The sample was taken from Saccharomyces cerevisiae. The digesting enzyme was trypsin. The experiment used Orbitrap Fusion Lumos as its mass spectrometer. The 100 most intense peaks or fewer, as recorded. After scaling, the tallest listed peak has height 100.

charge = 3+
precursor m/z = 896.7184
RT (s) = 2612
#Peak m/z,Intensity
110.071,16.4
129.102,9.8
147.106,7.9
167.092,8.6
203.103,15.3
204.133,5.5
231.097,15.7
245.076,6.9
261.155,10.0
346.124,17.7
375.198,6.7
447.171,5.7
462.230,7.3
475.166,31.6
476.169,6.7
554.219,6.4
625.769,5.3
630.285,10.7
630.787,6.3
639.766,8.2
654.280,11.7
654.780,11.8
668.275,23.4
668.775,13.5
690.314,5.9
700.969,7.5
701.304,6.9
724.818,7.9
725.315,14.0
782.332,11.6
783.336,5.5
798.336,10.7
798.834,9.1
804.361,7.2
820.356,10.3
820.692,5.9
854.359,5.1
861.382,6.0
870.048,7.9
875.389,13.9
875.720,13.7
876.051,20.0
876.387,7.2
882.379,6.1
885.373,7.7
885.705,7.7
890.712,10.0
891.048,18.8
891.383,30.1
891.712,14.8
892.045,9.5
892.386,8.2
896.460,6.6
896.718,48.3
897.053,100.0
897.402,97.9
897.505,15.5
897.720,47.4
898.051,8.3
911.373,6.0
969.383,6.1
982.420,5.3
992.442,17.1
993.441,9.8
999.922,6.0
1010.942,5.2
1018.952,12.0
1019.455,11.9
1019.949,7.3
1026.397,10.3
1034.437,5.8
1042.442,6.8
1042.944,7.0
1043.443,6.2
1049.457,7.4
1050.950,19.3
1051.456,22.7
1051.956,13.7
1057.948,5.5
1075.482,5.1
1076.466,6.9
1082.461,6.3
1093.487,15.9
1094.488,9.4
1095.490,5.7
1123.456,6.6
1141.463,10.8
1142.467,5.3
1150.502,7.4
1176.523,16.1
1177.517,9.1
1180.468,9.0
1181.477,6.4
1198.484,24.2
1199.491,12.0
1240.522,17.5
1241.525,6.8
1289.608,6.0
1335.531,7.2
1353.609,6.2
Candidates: {"TEDEIH[+57.0215]EDTAHLM[+15.9949]TTSNNNSNNK": "about even, 40%", "TEDEIHE[+57.0215]DTAHLM[+15.9949]TTSNNNSNNK": "less likely, 20%", "TEDEIHED[+57.0215]TAHLM[+15.9949]TTSNNNSNNK": "less likely, 10%"}
Same sequence; the site is what is uncertain.
Precursor neutral mass: 2687.133 Da
Assigned peaks (top candidate): 110.071 = imm H, 129.102 = y1-H2O, 203.103 = a2, 231.097 = b2, 245.076 = ED internal, 261.155 = y2, 346.124 = b3, 375.198 = y3, 447.171 = a4, 462.230 = y4, 475.166 = b4, 476.169 = b4 M+1, 668.275 = b11++, 668.775 = b11++ M+1, 690.314 = y6, 724.818 = b12++, 782.332 = b6, 783.336 = b6 M+1, 798.336 = b13++, 798.834 = b13++ M+1, 804.361 = y7, 875.389 = precursor-CH4SO+++, 875.720 = precursor-CH4SO+++ M+1, 876.051 = precursor-CH4SO+++ M+2, 876.387 = precursor-CH4SO+++ M+3, 890.712 = precursor-H2O+++, 891.048 = precursor-NH3+++, 891.383 = precursor-NH3+++ M+1, 891.712 = precursor-NH3+++ M+2, 892.045 = precursor-NH3+++ M+3, 896.718 = precursor+++, 897.053 = precursor+++ M+1, 911.373 = b7, 992.442 = y9, 993.441 = y9 M+1, 999.922 = b17++, 1018.952 = y18-CH4SO++, 1019.455 = y18-CH4SO++ M+1, 1019.949 = y18-CH4SO++ M+2, 1026.397 = b8, 1042.442 = y18-NH3++, 1042.944 = y18-NH3++ M+1, 1043.443 = y18-NH3++ M+2, 1050.950 = y18++, 1051.456 = y18++ M+1, 1051.956 = y18++ M+2, 1075.482 = y10-H2O, 1076.466 = y10-NH3, 1093.487 = y10, 1094.488 = y10 M+1, 1095.490 = y10 M+2, 1176.523 = y11-CH4SO, 1177.517 = y11-CH4SO M+1, 1180.468 = b10-H2O, 1181.477 = b10-H2O M+1, 1198.484 = b10, 1199.491 = b10 M+1, 1240.522 = y11, 1241.525 = y11 M+1, 1289.608 = y12-CH4SO, 1335.531 = b11, 1353.609 = y12